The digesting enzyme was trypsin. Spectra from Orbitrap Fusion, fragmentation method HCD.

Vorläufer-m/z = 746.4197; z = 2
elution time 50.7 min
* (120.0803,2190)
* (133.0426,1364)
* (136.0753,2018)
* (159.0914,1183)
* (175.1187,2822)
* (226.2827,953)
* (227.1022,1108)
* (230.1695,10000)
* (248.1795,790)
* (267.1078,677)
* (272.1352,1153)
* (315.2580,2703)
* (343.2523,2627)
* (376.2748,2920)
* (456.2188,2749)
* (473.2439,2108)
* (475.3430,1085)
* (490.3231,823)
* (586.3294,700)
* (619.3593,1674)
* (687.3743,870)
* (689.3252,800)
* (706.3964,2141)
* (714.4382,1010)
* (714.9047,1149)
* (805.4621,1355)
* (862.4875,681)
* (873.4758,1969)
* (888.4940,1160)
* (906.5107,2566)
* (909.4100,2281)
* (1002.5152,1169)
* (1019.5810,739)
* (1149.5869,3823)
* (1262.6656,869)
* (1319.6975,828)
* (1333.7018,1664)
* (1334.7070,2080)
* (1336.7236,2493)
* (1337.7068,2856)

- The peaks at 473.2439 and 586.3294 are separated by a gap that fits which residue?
  The two peaks differ by 113.0855; this matches leucine or isoleucine (L/I), residue mass 113.0841.

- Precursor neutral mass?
  By the relation M = (m/z − 1.00728) × 2, M is 1490.825 Da.

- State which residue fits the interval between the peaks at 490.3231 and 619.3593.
  Gap of 129.0362 observed, consistent with residue mass 129.0426 for glutamate (E).

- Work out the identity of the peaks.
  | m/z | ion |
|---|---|
| 120.0803 | F immonium |
| 175.1187 | y1 |
| 230.1695 | intact tag |
| 272.1352 | y2-NH3 |
| 315.2580 | a1 |
| 343.2523 | b1 |
| 456.2188 | y4-NH3 |
| 473.2439 | y4 |
| 490.3231 | b2 |
| 586.3294 | y5 |
| 619.3593 | b3 |
| 687.3743 | y6 |
| 706.3964 | b4 |
| 805.4621 | b5 |
| 873.4758 | y8 |
| 888.4940 | b6-H2O |
| 906.5107 | b6 |
| 1002.5152 | y9 |
| 1019.5810 | b7 |
| 1149.5869 | y10 |

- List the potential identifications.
  (tmt)-IFESVTLPSNR, probability 99%

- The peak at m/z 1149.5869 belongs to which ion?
  Identity of m/z 1149.5869: y10 - the last 10 residues (FESVTLPSNR), charge 1+.

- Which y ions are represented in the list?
  y1, y4, y5, y6, y8, y9 and y10.

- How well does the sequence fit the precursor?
  The error is -3.2 ppm, given a calculated m/z of 746.4221.